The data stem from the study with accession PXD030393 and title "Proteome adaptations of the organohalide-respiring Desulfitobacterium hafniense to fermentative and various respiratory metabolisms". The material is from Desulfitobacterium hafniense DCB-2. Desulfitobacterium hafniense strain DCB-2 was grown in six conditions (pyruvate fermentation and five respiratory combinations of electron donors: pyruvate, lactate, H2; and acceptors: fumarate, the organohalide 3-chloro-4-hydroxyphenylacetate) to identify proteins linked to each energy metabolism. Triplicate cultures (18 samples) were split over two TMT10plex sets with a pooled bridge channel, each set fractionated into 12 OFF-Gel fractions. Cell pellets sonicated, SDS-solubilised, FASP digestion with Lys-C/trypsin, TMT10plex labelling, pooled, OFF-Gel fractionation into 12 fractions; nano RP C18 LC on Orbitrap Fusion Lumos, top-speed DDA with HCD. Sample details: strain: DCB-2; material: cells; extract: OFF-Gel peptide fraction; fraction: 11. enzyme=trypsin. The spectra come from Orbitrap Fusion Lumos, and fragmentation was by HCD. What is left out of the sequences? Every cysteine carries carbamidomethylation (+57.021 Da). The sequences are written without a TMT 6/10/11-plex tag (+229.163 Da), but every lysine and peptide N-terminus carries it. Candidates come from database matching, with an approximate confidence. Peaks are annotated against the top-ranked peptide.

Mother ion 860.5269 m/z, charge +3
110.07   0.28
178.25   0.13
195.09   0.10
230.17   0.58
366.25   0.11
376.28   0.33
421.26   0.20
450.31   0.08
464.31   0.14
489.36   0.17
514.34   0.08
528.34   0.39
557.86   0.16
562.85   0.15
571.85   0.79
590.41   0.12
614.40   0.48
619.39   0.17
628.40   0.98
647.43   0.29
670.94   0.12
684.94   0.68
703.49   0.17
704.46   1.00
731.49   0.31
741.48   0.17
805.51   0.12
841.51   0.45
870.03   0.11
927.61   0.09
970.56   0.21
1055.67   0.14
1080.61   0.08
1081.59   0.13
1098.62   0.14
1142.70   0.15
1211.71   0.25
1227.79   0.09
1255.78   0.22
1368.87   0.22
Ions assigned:
110.07,imm(H)
195.09,internal HG
230.17,tag ion
366.25,b3(2+)
376.28,y1
421.26,y6(2+)
464.31,b5(2+)
489.36,y2
528.34,b6(2+)
562.85,b7-H2O(2+)
571.85,b7(2+)
590.41,y3
619.39,b8-H2O(2+)
628.40,b8(2+)
647.43,y4
684.94,b9(2+)
703.49,a3
704.46,y5
731.49,b3
741.48,b10(2+)
805.51,b11(2+)
841.51,y6
870.03,b12(2+)
927.61,b5
970.56,y7
1055.67,b6
1080.61,y8-H2O
1081.59,y8-NH3
1098.62,y8
1142.70,b7
1211.71,y9
1227.79,a8
1255.78,b8
1368.87,b9
Matches:
1. SGKPVQSLIIQEHGGTLK [high, 99%]
Modified residues: only the fixed ones | Chemical formula: C107[13C]12H202N27[15N]3O32 | Explained intensity: 90% | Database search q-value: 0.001 | Protein: Altronate dehydratase (Dhaf_3275, B8G2E3) | Location: 99-116 | Order taken from the database: S1-K3, P4-V5